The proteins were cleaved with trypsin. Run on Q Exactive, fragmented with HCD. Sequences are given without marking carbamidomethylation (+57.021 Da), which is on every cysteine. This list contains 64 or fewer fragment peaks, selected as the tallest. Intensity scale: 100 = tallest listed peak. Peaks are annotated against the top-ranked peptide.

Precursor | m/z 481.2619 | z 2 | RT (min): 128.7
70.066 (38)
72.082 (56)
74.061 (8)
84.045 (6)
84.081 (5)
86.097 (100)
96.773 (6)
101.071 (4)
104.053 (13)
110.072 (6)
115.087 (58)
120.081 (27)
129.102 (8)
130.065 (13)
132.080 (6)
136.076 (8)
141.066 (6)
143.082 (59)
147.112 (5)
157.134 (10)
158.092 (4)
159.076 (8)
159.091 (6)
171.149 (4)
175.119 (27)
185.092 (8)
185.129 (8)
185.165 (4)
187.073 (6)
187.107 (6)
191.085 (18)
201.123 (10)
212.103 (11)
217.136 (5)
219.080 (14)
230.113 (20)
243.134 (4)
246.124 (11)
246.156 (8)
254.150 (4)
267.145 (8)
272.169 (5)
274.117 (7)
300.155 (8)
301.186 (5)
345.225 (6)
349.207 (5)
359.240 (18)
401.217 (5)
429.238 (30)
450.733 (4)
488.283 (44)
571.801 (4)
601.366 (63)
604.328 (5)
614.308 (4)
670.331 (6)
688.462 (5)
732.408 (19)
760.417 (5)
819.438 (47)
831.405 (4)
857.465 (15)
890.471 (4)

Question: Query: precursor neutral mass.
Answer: Subtract 1.00728 from the m/z and multiply the result by 2: 960.509 Da.

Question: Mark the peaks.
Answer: 175.119 y1 +R; 246.156 y2 +A; 359.240 y3 +L; 488.283 y4 +E; 601.366 y5 +L; 301.186 y5(2+); 732.408 y6 +M; 819.438 y7 +S; 890.471 y8 +A; 143.082 b2 +AA; 230.113 b3 +S; 158.092 y1-NH3; 401.217 y7-H2O(2+); 212.103 b3-H2O; 115.087 a2; 141.066 internal AS-H2O; 157.134 internal LA-CO; 159.076 internal AS; 185.129 internal LA; 191.085 internal SM-CO; 219.080 internal SM; 243.134 internal LE; 84.045 imm E-H2O; 86.097 imm L/I; 104.053 imm M

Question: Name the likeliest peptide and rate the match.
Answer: AASMLELAR
Posterior probability: 99%

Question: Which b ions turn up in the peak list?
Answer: b2 and b3.

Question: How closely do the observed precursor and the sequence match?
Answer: With a calculated m/z of 481.2604, the error comes to +3.1 ppm.

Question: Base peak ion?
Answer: At m/z 86.097 the ion is imm L/I, which denotes the immonium ion of leucine or isoleucine.